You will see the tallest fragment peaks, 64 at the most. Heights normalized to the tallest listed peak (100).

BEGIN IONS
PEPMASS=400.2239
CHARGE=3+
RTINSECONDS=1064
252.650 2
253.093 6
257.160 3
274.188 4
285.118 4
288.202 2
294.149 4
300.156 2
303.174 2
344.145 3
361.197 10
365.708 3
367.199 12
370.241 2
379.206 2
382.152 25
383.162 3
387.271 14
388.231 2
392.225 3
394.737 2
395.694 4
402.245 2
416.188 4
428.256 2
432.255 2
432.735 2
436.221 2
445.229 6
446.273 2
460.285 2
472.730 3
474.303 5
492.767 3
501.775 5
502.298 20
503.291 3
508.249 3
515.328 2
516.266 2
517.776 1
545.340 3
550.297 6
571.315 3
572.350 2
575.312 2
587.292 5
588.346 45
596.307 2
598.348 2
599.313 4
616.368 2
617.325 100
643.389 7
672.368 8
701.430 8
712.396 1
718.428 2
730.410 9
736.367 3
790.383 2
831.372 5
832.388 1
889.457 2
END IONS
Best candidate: VPLVGHTIPHE (85%)
Modified residues: none; Chemical formula: C55H87N15O15; Share of listed intensity explained: 12%; Bond coverage: 6 of 10; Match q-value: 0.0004; Protein match: Small ribosomal subunit protein uS5 (rpsE, Q1D758); Organism: Myxococcus xanthus; Specificity: one end was not made by the enzyme; Residues whose order the peaks leave open: G5-H6, T7-P9, H10-E11
Explained peaks: {"y2": 285.118, "y5": 596.307, "y7": 790.383, "y7^2": 395.694, "y8": 889.457, "y8^2": 445.229, "y9^2": 501.775, "y10^2": 550.297, "y10^3": 367.199, "y8-H2O^2": 436.221, "y9-H2O^2": 492.767}

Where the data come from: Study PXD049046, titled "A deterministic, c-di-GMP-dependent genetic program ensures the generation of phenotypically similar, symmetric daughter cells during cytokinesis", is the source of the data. The sample under study is from Myxococcus xanthus. Experimental condition: material: cells; treatment: biotin 100 µM and cephalexin 35 µg/ml; time: 4 h; medium: 1% CTT liquid medium; extract: streptavidin enrichment of biotinylated proteins, on-bead tryptic digest. Digestion was done with trypsin. Fragment spectra were generated by HCD and measured on Orbitrap Exploris 480.